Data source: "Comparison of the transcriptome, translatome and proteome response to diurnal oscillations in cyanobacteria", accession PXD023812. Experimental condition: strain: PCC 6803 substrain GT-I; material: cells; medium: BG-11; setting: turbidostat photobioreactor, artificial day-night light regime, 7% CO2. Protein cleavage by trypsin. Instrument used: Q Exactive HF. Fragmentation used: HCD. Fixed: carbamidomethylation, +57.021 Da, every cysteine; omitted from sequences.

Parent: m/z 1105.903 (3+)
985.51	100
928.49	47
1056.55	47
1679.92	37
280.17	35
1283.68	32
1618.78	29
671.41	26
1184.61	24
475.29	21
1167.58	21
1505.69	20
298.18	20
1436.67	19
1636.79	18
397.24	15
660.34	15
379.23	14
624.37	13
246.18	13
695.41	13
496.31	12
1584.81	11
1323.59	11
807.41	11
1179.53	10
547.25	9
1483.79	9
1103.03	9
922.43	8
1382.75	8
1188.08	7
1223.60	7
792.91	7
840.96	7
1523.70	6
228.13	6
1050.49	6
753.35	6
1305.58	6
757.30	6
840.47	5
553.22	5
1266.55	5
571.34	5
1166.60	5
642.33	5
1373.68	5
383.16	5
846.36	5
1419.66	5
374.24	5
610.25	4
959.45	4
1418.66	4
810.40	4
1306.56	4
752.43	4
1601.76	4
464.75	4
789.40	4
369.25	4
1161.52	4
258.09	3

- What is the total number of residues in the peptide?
  Residues: 31.

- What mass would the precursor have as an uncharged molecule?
  It is 3314.687 Da, since (m/z − 1.00728) × 3 gives that value.

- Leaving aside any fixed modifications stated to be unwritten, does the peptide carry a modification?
  Yes. Modification list: oxidation on M3.

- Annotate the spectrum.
  985.51 [y9] | 928.49 [y8] | 1056.55 [y10] | 1679.92 [y16] | 280.17 [int. SIP-H2O] | 1283.68 [y12] | 1618.78 [b15-H2O] | 671.41 [y6] | 1184.61 [y11] | 475.29 [y4] | 1167.58 [y11-NH3] | 1505.69 [b14-H2O] | 298.18 [int. SIP] | 1436.67 [b13] | 1636.79 [b15] | 397.24 [int. SIPV] | 660.34 [b6] | 624.37 [int. PVTVVQ] | 246.18 [y2] | 496.31 [int. PVTVV] | 1323.59 [b12] | 807.41 [b7] | 1179.53 [b10] | 547.25 [b5] | 1483.79 [y14] | 922.43 [b8] | 1382.75 [y13] | 840.96 [y16^2 M+1] | 1523.70 [b14] | 228.13 [int. VQ] | 1050.49 [b9] | 1305.58 [b12-H2O] | 840.47 [y16^2] | 1166.60 [y11-H2O] | 642.33 [b6-H2O] | 1419.66 [b13-NH3] | 374.24 [y3] | 1418.66 [b13-H2O] | 1306.56 [b12-NH3] | 464.75 [y8^2] | 789.40 [b7-H2O] | 1161.52 [b10-H2O] | 258.09 [int. PC]

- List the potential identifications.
  LGM(ox)TQIFDQESGISIPVTVVQAGPCPVTQVK
Confidence in the match: firm, 99%